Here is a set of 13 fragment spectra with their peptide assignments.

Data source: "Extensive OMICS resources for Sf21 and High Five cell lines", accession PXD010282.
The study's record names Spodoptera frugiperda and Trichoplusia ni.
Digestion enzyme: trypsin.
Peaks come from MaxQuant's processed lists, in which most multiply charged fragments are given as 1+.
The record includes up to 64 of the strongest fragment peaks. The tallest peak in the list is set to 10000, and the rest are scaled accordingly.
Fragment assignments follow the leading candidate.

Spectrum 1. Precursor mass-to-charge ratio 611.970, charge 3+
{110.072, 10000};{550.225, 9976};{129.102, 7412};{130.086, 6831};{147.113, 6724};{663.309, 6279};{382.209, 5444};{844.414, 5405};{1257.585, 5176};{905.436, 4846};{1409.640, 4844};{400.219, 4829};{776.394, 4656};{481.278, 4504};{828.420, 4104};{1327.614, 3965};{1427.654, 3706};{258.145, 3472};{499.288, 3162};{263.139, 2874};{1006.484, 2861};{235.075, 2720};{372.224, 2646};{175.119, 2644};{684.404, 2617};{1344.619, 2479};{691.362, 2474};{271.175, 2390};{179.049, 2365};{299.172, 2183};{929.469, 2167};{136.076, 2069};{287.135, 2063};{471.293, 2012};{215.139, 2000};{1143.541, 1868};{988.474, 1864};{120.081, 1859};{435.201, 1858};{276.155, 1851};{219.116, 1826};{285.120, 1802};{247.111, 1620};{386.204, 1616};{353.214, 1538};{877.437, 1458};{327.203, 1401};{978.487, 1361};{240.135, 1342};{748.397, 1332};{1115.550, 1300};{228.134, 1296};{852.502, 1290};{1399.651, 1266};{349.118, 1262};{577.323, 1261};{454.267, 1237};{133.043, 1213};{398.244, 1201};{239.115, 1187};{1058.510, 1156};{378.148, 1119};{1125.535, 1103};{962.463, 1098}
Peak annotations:
110.072  imm. H
129.102  y1-H2O
130.086  y1-NH3
136.076  imm. Y
147.113  y1
215.139  int TL
239.115  int TH
258.145  y2-H2O
276.155  y2
435.201  b3
550.225  b4
577.323  y5
663.309  b5
691.362  y6
748.397  a6
776.394  b6
828.420  y7
877.437  a7
905.436  b7
929.469  y8
978.487  a8
988.474  b8-H2O
1006.484  b8
1058.510  y9
1115.550  a9
1125.535  b9-H2O
1143.541  b9
1257.585  b10
1344.619  b11
1427.654  b12-H2O
Top candidate: RYDDLIETHNSTLEK, 99%
PTMs: none; Theoretical neutral mass: 1832.8905 Da; Matched intensity: 57%; Observed mass: 1832.888 Da; Order taken from the database: R1-D3, T12-L13

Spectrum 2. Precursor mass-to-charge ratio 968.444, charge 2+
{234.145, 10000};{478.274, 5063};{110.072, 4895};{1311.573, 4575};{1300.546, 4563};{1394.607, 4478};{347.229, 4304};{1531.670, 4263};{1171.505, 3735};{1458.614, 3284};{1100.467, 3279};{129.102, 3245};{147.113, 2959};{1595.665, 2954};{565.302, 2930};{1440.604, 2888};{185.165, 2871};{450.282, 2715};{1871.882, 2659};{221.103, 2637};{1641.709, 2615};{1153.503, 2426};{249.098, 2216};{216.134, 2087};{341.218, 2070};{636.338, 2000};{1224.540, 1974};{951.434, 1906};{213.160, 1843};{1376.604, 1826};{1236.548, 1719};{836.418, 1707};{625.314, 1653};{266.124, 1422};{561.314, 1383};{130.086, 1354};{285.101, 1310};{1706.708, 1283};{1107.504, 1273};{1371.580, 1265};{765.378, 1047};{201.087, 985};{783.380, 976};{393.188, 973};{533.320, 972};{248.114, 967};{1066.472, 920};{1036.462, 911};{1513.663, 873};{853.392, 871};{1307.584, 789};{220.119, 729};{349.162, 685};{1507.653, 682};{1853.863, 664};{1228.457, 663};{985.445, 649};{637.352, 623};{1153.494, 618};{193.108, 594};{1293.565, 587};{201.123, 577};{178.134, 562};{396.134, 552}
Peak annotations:
110.072  imm. H
129.102  y1-H2O
130.086  y1-NH3
147.113  y1
185.165  a2
201.087  int AE
201.123  int IS
213.160  b2
216.134  y2-H2O
234.145  y2
266.124  int QH
285.101  int HM[Oxidation]
341.218  b3
347.229  y3
450.282  a4
478.274  b4
561.314  b5-CH4SO
565.302  y5
625.314  b5
636.338  y6
765.378  y7
783.380  b7
836.418  y8
853.392  b8-NH3
985.445  b9
1036.462  b10-CH4SO
1066.472  y10
1100.467  b10
1107.504  b11-CH4SO
1153.494  b11-H2O
1153.503  y11
1171.505  b11
1224.540  y12
1236.548  b12-CH4SO
1293.565  y13-H2O
1300.546  b12
1307.584  b13-CH4SO
1311.573  y13
1371.580  b13
1394.607  y14-CH4SO
1440.604  b14-H2O
1458.614  b14
1531.670  y15-CH4SO
1595.665  y15
1706.708  y16-NH3
Top candidate: LVQHM[Oxidation]SASDDAEASMISK, 99%
PTMs: oxidation on M5; Theoretical neutral mass: 1934.8714 Da; Matched intensity: 82%; Observed mass: 1934.873 Da; Order taken from the database: L1-V2

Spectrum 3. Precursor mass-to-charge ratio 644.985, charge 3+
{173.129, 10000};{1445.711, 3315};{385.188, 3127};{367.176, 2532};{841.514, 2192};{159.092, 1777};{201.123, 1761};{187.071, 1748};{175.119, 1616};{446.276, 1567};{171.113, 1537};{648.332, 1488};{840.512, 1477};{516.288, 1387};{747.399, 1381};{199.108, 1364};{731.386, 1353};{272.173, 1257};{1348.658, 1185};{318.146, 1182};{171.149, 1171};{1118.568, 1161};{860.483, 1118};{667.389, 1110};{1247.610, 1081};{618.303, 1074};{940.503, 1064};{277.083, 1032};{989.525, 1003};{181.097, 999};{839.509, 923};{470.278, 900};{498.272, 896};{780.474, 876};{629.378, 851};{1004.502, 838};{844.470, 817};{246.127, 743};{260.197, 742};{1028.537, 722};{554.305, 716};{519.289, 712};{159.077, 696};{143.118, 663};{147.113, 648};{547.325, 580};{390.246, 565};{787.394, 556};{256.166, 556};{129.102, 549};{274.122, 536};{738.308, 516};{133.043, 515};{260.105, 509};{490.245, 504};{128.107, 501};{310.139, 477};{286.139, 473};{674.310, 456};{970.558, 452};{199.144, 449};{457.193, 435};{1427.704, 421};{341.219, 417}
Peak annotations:
173.129  a2
175.119  y1
201.123  b2
390.246  y3
457.193  int PTEE
519.289  y4
648.332  y5
747.399  y6
860.483  y7
989.525  y8
1118.568  y9
1247.610  y10
1348.658  y11
1427.704  y12-H2O
1445.711  y12
Top candidate: SIEGTPTEEELVEESKR, 99%
PTMs: none; Theoretical neutral mass: 1931.9324 Da; Matched intensity: 36%; Species: Spodoptera frugiperda; Observed mass: 1931.933 Da; Order taken from the database: S1-I2, E3-T5, S15-K16

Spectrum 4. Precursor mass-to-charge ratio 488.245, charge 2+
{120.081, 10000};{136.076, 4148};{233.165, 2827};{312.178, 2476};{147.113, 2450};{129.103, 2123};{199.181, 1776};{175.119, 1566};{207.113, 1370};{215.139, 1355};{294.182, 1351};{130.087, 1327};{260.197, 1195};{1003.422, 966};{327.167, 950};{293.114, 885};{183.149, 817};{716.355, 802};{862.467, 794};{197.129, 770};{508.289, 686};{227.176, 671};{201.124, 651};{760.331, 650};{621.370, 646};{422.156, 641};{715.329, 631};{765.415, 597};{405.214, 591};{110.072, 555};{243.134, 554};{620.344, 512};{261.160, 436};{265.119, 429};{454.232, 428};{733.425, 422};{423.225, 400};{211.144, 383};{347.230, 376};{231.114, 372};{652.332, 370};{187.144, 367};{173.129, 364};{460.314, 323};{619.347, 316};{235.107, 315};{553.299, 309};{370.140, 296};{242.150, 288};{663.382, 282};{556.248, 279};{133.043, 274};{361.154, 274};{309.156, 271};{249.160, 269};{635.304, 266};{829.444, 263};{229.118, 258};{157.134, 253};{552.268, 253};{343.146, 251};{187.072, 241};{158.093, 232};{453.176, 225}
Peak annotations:
120.081  imm. F
129.103  y1-H2O
130.087  y1-NH3
136.076  imm. Y
147.113  y1
233.165  a2
261.160  b2
265.119  int YE-CO
293.114  int YE
294.182  y2
405.214  y3-H2O
422.156  int YEE
423.225  y3
552.268  y4
715.329  y5
Top candidate: FLYEEFK, 95%
PTMs: none; Theoretical neutral mass: 974.4749 Da; Matched intensity: 50%; Observed mass: 974.475 Da; Order taken from the database: F1-L2

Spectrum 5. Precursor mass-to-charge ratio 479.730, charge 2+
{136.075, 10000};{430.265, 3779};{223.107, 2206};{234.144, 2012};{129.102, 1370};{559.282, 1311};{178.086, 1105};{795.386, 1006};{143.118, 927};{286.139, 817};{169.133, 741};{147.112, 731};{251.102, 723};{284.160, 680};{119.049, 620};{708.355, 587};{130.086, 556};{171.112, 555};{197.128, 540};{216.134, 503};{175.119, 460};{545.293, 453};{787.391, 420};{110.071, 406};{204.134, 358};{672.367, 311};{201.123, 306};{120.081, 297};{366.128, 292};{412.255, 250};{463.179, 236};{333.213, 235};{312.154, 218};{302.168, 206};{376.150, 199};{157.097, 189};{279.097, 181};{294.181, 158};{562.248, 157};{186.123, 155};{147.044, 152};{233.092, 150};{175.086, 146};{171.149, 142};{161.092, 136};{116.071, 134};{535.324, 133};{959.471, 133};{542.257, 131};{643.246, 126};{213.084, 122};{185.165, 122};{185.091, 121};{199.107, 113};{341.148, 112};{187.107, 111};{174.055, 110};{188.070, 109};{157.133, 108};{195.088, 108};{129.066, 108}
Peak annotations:
129.102  y1-H2O
130.086  y1-NH3
136.075  imm. Y
147.112  y1
169.133  int PV-CO
187.107  int VS
197.128  int PV
216.134  y2-H2O
223.107  a2
233.092  b2-H2O
234.144  y2
251.102  b2
279.097  int YD
284.160  int PVS
312.154  int DPV
333.213  y3
366.128  int SYD
376.150  int YDP
412.255  y4-H2O
430.265  y4
463.179  int SYDP
545.293  y5
708.355  y6
795.386  y7
Top candidate: YSYDPVSK, 99%
PTMs: none; Theoretical neutral mass: 957.4444 Da; Matched intensity: 71%; Observed mass: 957.445 Da; Order taken from the database: none

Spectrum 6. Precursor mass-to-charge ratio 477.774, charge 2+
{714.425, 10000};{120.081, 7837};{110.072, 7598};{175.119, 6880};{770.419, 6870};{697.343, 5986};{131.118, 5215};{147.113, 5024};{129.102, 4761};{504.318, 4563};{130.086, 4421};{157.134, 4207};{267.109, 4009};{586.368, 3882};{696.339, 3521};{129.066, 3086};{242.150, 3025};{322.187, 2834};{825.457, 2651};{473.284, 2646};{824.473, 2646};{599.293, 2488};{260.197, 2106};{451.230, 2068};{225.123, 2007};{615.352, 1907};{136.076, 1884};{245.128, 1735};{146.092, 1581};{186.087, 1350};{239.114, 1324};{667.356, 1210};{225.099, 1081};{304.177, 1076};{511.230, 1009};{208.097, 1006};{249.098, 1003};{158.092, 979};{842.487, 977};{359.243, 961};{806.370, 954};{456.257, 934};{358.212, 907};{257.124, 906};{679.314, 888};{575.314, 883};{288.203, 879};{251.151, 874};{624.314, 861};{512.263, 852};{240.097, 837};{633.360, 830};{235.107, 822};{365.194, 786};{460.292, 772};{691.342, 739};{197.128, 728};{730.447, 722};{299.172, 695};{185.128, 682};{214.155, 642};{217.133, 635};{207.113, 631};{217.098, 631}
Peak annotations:
110.072  imm. H
120.081  imm. F
129.102  y1-H2O
130.086  y1-NH3
147.113  y1
157.134  a2
185.128  b2
260.197  y2
304.177  b3-H2O
322.187  b3
358.212  int PFL
451.230  b4
504.318  y4
511.230  int HEPF
615.352  y5-H2O
633.360  y5
770.419  y6
Top candidate: ALHEPFLK, 98%
PTMs: none; Theoretical neutral mass: 953.5335 Da; Matched intensity: 40%; Observed mass: 953.533 Da; Order taken from the database: A1-L2, P5-F6

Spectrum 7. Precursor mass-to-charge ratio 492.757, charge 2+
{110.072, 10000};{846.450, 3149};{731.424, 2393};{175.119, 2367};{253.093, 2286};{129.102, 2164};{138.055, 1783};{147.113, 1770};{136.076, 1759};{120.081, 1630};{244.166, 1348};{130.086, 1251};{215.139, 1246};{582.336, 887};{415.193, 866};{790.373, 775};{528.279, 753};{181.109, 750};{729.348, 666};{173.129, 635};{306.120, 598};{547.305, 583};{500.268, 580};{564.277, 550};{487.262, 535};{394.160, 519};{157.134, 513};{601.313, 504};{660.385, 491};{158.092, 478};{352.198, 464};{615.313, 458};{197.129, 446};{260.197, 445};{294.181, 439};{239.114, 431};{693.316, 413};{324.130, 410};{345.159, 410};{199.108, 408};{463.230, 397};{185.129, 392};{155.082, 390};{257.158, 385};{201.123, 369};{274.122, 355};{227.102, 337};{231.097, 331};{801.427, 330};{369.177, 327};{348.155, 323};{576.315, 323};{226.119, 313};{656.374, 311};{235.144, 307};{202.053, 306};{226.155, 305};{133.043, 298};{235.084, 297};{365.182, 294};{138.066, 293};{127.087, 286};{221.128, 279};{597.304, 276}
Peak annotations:
129.102  y1-H2O
130.086  y1-NH3
136.076  imm. Y
147.113  y1
155.082  b2-CH4SO
260.197  y2
Top candidate: AM[Oxidation]TEYLLK, 90%
PTMs: oxidation on M2; Theoretical neutral mass: 983.4998 Da; Matched intensity: 14%; Observed mass: 983.499 Da; Order taken from the database: A1-L6

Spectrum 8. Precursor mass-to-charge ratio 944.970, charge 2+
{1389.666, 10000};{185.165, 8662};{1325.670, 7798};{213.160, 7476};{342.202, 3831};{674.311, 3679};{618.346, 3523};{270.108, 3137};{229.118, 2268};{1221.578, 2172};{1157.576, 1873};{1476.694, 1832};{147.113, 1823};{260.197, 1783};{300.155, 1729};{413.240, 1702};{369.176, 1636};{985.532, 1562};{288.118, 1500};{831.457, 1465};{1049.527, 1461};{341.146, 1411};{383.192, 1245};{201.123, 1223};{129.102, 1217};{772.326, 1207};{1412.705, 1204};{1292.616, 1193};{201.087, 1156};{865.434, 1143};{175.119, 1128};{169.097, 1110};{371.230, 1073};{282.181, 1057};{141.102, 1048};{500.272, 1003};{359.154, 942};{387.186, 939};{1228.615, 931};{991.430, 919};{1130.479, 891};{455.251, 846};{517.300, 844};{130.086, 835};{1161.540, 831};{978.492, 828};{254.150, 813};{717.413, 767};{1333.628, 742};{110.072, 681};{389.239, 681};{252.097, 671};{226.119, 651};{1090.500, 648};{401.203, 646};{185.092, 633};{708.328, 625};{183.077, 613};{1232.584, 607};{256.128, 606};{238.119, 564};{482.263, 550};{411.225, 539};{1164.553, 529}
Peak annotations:
129.102  y1-H2O
130.086  y1-NH3
141.102  int PA-CO
147.113  y1
169.097  int PA
183.077  int EA-H2O
185.092  int SP
185.165  a2
201.087  int EA
201.123  int VT
213.160  b2
226.119  int PAG
229.118  int VE
238.119  int ASP-H2O
256.128  int ASP
260.197  y2
270.108  int EAS-H2O
288.118  int EAS
300.155  int VEA
341.146  int PAGD
342.202  b3
359.154  int TQE
371.230  y3-H2O
387.186  int VEAS
389.239  y3
413.240  b4
482.263  b5-H2O
500.272  b5
517.300  y4
618.346  y5
717.413  y6
831.457  y7
978.492  y8
985.532  y9-CH4SO
1049.527  y9
1157.576  y11-CH4SO
1164.553  y10
1221.578  y11
1228.615  y12-CH4SO
1292.616  y12
1325.670  y13-CH4SO
1389.666  y13
1412.705  y14-CH4SO
1476.694  y14
Top candidate: IVEASPAGDAM[Oxidation]NVTQEIK, 99%
PTMs: oxidation on M11; Theoretical neutral mass: 1887.9248 Da; Matched intensity: 81%; Observed mass: 1887.925 Da; Order taken from the database: I1-V2

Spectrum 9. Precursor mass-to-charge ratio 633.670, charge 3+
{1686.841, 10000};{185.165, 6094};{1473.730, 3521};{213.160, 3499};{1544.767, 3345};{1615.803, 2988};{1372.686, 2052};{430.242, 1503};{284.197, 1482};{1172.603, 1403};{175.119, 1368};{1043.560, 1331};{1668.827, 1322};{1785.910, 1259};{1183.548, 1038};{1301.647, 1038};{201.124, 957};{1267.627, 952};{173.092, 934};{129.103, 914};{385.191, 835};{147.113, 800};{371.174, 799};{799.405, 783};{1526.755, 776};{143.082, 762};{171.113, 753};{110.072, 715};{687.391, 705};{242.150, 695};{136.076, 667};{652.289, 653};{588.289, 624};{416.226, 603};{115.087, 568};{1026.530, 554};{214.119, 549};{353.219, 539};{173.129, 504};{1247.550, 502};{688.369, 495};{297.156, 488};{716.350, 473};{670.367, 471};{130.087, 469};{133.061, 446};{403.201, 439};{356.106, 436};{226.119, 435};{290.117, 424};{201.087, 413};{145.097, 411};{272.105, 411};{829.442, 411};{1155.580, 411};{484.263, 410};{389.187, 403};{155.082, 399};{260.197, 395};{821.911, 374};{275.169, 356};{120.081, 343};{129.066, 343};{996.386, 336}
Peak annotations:
115.087  int AA-CO
143.082  int AA
145.097  int AT-CO
155.082  int AT-H2O
171.113  int VA
173.092  int AT
175.119  y1
185.165  a2
201.087  int AE
213.160  b2
214.119  int AAA
242.150  int VAA
284.197  b3
430.242  y4
670.367  y6-NH3
687.391  y6
799.405  y7-NH3
1026.530  y9-NH3
1043.560  y9
1155.580  y10-NH3
1172.603  y10
1301.647  y11
1372.686  y12
1473.730  y13
1526.755  y14-H2O
1544.767  y14
1615.803  y15
1668.827  y16-H2O
1686.841  y16
1785.910  y17
Top candidate: IVAAATAEENLETRPTGR, 99%
PTMs: none; Theoretical neutral mass: 1897.9858 Da; Matched intensity: 73%; Observed mass: 1897.988 Da; Order taken from the database: N10-E12, T13-R14, P15-G17

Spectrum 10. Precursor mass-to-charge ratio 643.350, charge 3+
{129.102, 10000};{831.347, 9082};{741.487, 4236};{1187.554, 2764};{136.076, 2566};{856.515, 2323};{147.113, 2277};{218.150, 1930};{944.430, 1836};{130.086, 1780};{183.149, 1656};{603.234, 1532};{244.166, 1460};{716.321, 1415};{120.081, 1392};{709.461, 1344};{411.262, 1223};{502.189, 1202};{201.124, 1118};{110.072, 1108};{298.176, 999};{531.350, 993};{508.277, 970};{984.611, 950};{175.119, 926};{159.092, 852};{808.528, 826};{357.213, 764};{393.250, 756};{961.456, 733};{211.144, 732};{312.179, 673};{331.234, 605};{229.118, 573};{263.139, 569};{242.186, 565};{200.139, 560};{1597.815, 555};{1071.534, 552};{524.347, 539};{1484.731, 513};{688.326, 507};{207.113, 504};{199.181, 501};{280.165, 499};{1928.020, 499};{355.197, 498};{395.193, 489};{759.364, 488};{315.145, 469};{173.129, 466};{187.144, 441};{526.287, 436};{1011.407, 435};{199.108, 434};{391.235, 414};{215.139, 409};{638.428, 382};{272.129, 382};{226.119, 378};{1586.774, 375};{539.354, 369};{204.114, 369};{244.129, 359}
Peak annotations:
129.102  y1-H2O
130.086  y1-NH3
147.113  y1
183.149  int PI-CO
187.144  int TI-CO
200.139  y2-H2O
201.124  y2-NH3
211.144  int PI
215.139  int TI
218.150  y2
229.118  int ID
242.186  int LK
244.129  int KD
280.165  int PIS-H2O
298.176  int PIS
331.234  y3
357.213  int DLK
411.262  int PISL
502.189  b4
524.347  int PISLI
531.350  y5
603.234  b5
688.326  a6
716.321  b6
741.487  y7
831.347  b7
856.515  y8
944.430  b8
984.611  y9
1187.554  b10
1484.731  b13
1597.815  b14
Top candidate: DRDDTIDLKDPISLIAK, 99%
PTMs: none; Theoretical neutral mass: 1927.0262 Da; Matched intensity: 71%; Species: Spodoptera frugiperda; Observed mass: 1927.028 Da; Order taken from the database: D1-D4, P11-I12

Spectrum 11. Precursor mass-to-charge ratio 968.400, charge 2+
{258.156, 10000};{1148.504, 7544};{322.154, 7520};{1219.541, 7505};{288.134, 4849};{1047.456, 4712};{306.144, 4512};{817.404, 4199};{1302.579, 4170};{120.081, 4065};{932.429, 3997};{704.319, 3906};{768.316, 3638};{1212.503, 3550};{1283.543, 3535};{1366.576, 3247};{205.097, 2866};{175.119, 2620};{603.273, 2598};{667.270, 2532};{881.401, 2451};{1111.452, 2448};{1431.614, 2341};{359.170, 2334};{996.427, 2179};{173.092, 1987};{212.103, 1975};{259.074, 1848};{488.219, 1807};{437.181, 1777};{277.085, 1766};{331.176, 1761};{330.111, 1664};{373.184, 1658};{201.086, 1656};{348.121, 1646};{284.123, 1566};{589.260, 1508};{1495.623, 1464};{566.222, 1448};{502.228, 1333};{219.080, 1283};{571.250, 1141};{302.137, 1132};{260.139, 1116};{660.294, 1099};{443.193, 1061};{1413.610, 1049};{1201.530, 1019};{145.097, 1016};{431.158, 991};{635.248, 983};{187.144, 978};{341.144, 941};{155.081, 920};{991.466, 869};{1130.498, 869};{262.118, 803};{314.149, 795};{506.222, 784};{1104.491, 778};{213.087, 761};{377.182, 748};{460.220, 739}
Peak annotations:
120.081  imm. F
175.119  y1
205.097  b2
258.156  y2-CH4SO
284.123  int TAE-H2O
288.134  b3-H2O
302.137  int TAE
306.144  b3
322.154  y2
330.111  int AEM[Oxidation]-H2O
348.121  int AEM[Oxidation]
359.170  b4-H2O
373.184  y3-CH4SO
377.182  b4
437.181  y3
502.228  y4-CH4SO
506.222  b5
566.222  y4
589.260  b6-CH4SO
603.273  y5-CH4SO
635.248  b6-H2O
660.294  b7-CH4SO
667.270  y5
704.319  y6-CH4SO
768.316  y6
817.404  y7-CH4SO
881.401  y7
932.429  y8-CH4SO
996.427  y8
1047.456  y9-CH4SO
1111.452  y9
1148.504  y10-CH4SO
1212.503  y10
1219.541  y11-CH4SO
1283.543  y11
1366.576  y12-CH4SO
1495.623  y13-CH4SO
Top candidate: FGTAEM[Oxidation]ATDDLTTEDM[Oxidation]R, 99%
PTMs: oxidation on M6 and oxidation on M16; Theoretical neutral mass: 1934.7874 Da; Matched intensity: 76%; Species: Spodoptera frugiperda; Observed mass: 1934.785 Da; Order taken from the database: F1-G2

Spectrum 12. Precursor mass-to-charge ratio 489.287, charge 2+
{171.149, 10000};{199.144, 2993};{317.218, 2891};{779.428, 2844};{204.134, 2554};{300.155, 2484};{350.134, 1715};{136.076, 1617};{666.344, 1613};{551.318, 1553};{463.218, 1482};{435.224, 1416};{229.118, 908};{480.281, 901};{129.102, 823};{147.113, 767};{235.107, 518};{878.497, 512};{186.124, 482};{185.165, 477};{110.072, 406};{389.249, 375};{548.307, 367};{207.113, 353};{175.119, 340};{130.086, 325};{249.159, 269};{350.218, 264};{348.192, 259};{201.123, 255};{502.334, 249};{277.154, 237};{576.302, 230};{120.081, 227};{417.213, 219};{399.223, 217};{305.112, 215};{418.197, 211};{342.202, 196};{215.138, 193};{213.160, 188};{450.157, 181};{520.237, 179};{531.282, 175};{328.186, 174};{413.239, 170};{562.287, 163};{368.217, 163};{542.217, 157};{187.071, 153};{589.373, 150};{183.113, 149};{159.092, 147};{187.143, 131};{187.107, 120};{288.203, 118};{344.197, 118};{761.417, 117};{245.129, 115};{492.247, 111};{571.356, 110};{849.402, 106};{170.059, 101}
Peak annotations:
129.102  y1-H2O
130.086  y1-NH3
136.076  imm. Y
147.113  y1
171.149  a2
185.165  int VL-CO
186.124  y2-H2O
187.071  int DA
187.107  y2-NH3
199.144  b2
201.123  int LD-CO
204.134  y2
207.113  int AY-CO
213.160  int VL
229.118  int LD
235.107  int AY
249.159  int YL-CO
277.154  int YL
300.155  int LDA
317.218  y3
328.186  int VLD
348.192  int AYL
350.134  int DAY
399.223  int VLDA
463.218  int LDAY
480.281  y4
551.318  y5
666.344  y6
761.417  y7-H2O
779.428  y7
878.497  y8
Top candidate: VVLDAYLGK, 99%
PTMs: none; Theoretical neutral mass: 976.5593 Da; Matched intensity: 84%; Observed mass: 976.559 Da; Order taken from the database: none

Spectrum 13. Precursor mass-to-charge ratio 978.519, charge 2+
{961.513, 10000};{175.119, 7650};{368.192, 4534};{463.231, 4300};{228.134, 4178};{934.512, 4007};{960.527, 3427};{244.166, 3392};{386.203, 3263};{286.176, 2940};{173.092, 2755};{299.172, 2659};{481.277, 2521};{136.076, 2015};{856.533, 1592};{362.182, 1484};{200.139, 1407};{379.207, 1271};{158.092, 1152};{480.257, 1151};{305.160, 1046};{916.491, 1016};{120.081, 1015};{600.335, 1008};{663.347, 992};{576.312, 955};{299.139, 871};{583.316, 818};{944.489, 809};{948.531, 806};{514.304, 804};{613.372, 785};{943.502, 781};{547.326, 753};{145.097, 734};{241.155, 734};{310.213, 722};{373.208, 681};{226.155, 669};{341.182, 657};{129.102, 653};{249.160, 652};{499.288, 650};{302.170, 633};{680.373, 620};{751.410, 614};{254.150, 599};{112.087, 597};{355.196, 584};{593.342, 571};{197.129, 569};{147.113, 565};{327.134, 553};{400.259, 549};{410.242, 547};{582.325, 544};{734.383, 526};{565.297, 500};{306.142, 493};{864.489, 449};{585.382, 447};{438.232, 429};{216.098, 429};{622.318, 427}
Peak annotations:
120.081  imm. F
129.102  y1-H2O
136.076  imm. Y
145.097  a2
147.113  y1
173.092  b2
226.155  y2-H2O
244.166  y2
286.176  b3
400.259  y4
547.326  y5
856.533  y8
Top candidate: TAIYYNTC[Carbamidomethyl]LPVIFGVPK, 90%
PTMs: carbamidomethylation on C8; Theoretical neutral mass: 1955.0227 Da; Matched intensity: 18%; Observed mass: 1955.023 Da; Order taken from the database: T1-A2, Y4-L9, P10-I12, G14-V15